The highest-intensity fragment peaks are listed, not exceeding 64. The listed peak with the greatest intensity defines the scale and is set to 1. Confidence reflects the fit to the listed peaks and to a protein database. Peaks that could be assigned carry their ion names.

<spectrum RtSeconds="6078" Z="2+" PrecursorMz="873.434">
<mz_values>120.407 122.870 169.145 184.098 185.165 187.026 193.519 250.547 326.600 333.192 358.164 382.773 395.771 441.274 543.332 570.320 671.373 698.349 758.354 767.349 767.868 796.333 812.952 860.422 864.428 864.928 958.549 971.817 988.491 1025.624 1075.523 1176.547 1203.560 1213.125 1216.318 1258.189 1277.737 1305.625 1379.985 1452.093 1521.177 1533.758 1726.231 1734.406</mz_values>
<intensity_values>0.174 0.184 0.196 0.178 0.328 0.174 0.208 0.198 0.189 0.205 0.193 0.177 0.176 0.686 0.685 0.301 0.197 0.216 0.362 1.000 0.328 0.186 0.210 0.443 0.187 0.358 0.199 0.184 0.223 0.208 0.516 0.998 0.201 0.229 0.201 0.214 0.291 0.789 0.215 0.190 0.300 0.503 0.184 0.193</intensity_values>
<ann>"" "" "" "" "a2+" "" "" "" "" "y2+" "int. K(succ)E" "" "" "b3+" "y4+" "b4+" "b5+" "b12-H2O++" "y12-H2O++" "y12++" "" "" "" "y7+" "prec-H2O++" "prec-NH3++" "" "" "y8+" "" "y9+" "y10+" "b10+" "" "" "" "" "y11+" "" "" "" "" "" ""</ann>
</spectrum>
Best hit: IVK(succ)ETSQSDDPIWK
Confidence in the match: 0.99
PTMs: succinylation on K3; Calculated mass: 1744.8519 Da; Bonds covered: 8 of 13; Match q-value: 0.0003; Protein's organism: Saccharomyces cerevisiae; Measured neutral mass: 1744.853 Da

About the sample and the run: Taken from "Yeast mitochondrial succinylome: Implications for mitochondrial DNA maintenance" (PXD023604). This sample is of Saccharomyces cerevisiae origin. Protease used: trypsin. Data were collected with HCD fragmentation on LTQ Orbitrap Elite.